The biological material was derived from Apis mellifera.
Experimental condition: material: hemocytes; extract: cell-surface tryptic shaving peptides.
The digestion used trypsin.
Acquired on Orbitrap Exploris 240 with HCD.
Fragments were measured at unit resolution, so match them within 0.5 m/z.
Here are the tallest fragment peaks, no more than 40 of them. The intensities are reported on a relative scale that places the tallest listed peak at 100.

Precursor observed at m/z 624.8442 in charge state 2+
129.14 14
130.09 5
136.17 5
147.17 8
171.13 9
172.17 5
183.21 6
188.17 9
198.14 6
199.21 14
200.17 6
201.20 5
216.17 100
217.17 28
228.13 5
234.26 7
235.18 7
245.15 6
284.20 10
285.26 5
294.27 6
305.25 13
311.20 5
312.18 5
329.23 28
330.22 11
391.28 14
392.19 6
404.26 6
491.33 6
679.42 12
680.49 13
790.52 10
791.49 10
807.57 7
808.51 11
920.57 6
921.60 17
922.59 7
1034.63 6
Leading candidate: TNILQSTSVASK
Est. probability: 99%
PTMs: none
Monoisotopic mass: 1247.6721 Da
Mass error: +1.4 ppm
Matched intensity: 54%
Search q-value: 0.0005
Taxon: Apis mellifera
Observed mass: 1247.674 Da
Order taken from the database: T1-N2, S6-T7
Ion assignments: y1+ +K (147.17); y2+ +S (234.26); y3+ +A (305.25); y4+ +V (404.26); y5+ +S (491.33); y7+ +ST (679.42); y8+ +Q (807.57); y9+ +L (920.57); b2+ +TN (216.17); b3+ +I (329.23); y1-H2O+ (129.14); y8-NH3+ (790.52); b2-H2O+ (198.14); b2-NH3+ (199.21); b3-H2O+ (311.20); a2+ (188.17)